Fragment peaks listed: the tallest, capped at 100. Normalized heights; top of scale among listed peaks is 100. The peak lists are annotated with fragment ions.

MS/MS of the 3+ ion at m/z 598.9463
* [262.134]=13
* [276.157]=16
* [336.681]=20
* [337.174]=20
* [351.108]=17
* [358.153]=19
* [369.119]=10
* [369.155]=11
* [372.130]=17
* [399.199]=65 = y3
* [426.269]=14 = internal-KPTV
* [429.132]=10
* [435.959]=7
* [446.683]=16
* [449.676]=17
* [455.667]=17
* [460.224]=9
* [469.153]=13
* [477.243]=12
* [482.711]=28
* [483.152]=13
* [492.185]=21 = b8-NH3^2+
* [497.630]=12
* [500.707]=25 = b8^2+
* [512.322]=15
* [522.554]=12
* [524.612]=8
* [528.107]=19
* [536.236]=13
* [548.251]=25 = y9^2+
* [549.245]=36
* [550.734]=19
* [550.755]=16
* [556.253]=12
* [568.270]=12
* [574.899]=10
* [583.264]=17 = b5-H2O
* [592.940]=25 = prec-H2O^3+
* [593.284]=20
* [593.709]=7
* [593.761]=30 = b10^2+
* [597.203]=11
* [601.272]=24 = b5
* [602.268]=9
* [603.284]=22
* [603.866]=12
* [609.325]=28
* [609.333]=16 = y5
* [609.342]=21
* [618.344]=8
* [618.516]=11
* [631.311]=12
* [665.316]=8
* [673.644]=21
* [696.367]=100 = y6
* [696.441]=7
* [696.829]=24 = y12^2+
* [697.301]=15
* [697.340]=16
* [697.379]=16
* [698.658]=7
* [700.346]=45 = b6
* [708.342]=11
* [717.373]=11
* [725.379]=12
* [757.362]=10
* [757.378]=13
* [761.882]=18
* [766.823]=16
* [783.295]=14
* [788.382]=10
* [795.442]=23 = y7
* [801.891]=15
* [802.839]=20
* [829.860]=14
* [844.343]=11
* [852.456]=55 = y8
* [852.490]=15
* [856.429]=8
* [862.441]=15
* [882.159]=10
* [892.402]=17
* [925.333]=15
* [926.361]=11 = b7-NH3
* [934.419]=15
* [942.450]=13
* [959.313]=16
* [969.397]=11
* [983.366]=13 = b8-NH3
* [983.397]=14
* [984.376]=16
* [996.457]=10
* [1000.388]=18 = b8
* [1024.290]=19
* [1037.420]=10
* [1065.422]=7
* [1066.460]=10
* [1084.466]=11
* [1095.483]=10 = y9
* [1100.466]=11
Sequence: C(+57.02)NKPTVY(+79.97)GVSPIHDK
Reliability: very strong
Mods: carbamidomethylation on C1 and phosphorylation on Y7; Monoisotopic mass: 1793.8172 Da; Matched intensity: 33%; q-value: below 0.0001; Protein match: Tyrosine-protein kinase ABL2 (ABL2, P42684); Position in protein: 266-280; Taxon: Homo sapiens; Order not fixed by the main ion series: C1-K3, P4-T5, P11-I12, H13-K15

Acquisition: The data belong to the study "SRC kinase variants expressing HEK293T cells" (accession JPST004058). Taxon: Homo sapiens. Proteins were subjected to digestion with trypsin.